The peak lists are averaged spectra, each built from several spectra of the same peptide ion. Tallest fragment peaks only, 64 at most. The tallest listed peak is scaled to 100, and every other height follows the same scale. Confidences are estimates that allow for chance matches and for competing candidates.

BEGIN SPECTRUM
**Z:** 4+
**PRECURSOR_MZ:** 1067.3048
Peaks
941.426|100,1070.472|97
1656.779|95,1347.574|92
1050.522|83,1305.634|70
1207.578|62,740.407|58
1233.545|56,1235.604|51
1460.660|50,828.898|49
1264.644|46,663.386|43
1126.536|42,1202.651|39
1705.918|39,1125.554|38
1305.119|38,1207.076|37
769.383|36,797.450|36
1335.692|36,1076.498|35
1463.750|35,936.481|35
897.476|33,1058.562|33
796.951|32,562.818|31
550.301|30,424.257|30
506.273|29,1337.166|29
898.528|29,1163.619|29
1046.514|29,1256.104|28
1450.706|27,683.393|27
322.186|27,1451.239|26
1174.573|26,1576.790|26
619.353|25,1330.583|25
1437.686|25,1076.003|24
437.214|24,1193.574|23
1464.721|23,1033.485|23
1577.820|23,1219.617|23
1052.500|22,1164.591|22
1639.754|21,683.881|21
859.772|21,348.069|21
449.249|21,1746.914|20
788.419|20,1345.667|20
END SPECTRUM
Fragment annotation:
y7: 936.481
y8 +N: 1050.522
y9 +I: 1163.619
y10 +T: 1264.644
y11 +A: 1335.692
y12 +Q: 1463.750
y13 +I: 1576.790
y15 +GI: 1746.914
y23 2+: 1337.166
y25 2+ +N[Deamidated]I: 1451.239
b4: 437.214
b5 +L: 550.301
b6 +L: 663.386
b8 +PH: 897.476
b8 2+: 449.249
b10 2+ +LN: 562.818
b11 2+ +L: 619.353
b12 2+ +Q: 683.393
b14 2+ +N[Deamidated]I: 797.450
b23 3+: 859.772
b24 2+ +I: 1345.667
y8-NH3: 1033.485
y19-NH3 2+: 1126.536
b14-H2O 2+: 788.419
y13 M+1: 1577.820
Ranking:
  IADHLLPHLNLQN[Deamidated]ITTMAEQHQGIIQATINNELYEIR (85%)
Modifications: deamidation on N13
Elemental formula: C187H301N53O59S
Calculated monoisotopic mass: 4265.1903 Da
Bond coverage: 17 of 36
Species: Escherichia coli

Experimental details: The sample comes from Escherichia coli. Fragmented using HCD.